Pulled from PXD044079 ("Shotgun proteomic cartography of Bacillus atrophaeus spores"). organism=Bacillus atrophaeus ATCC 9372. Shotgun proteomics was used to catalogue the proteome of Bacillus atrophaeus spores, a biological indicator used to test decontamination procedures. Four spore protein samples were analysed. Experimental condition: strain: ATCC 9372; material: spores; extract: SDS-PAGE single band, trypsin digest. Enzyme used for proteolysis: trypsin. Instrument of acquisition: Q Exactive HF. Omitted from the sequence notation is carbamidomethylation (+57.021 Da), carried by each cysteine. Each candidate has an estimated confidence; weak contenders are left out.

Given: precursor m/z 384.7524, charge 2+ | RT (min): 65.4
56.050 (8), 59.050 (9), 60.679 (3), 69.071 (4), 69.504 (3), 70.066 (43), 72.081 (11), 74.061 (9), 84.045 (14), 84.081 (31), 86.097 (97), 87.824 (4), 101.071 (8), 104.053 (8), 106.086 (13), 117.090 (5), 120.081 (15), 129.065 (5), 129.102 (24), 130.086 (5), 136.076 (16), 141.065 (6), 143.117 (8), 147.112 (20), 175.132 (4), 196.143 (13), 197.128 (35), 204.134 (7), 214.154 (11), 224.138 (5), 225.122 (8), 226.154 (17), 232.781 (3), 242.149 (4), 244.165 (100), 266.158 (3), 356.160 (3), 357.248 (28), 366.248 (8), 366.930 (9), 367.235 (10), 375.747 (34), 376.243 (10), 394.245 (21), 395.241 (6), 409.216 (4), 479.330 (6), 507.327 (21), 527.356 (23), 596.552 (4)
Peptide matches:
- QLGLLPK - 0.99
Modifications: none; Formula: C36H65N9O9; Theoretical neutral mass: 767.4905 Da; Mass error: -0.4 ppm; Backbone bonds with an ion: 4 of 6; From protein: Nucleoside permease (BATR1942_17745, A0ABM5M315); Protein's organism: Bacillus atrophaeus; Precursor neutral mass: 767.490 Da; Order taken from the database: Q1-L2, G3-L4
What each peak is: [(244.165, "y(2)"), (86.097, "L/I immonium"), (70.066, "P immonium"), (375.747, "precursor-H2O^2+"), (84.081, "K-NH3 immonium"), (357.248, "y(3)"), (129.102, "y(1)-H2O"), (527.356, "y(5)"), (394.245, "b(4)-H2O"), (507.327, "b(5)-H2O"), (147.112, "y(1)"), (226.154, "y(2)-H2O"), (84.045, "Q-NH3 immonium"), (214.154, "a(2)"), (376.243, "precursor-NH3^2+"), (101.071, "a(1)"), (225.122, "b(2)-NH3"), (130.086, "y(1)-NH3"), (224.138, "b(2)-H2O"), (242.149, "b(2)")]